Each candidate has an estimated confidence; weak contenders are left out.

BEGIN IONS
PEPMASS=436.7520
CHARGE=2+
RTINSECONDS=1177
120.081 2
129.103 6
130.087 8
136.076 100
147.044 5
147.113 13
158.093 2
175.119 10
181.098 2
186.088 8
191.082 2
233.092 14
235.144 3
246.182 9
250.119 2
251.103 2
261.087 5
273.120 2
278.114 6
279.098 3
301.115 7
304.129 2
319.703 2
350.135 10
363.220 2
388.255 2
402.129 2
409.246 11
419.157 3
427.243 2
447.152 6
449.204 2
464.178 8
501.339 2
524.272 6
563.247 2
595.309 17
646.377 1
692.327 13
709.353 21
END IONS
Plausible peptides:
  FSHLLGAK	fairly confident
PTMs: none
Error: -2.5 ppm
Explained intensity: 11%
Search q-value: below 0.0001
From protein: MobA-like NTP transferase domain-containing protein (Moth_0074, Q2RMC6)
Position in protein: 201-208
Species: Moorella thermoacetica
Residues the ladder does not order: L5-A7
Ions assigned:
y1: 147.113
y1-NH3: 130.087
y1-H2O: 129.103
y6++: 319.703
imm(F): 120.081
y5: 501.339
y7++: 363.220
y4: 388.255
Another precursor seems to contribute: YNADYVK, 2+, precursor 436.71. Ions: y2 246.182, b2 278.114, y3 409.246, b4 464.178, y4 524.272, y5 595.309, y6 709.353

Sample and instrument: organism=Moorella thermoacetica ATCC 39073. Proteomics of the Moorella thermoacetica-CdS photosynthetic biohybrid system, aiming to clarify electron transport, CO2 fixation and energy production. Sample conditions: strain: ATCC 39073. Digest: trypsin. Measured on Orbitrap Fusion Lumos (HCD).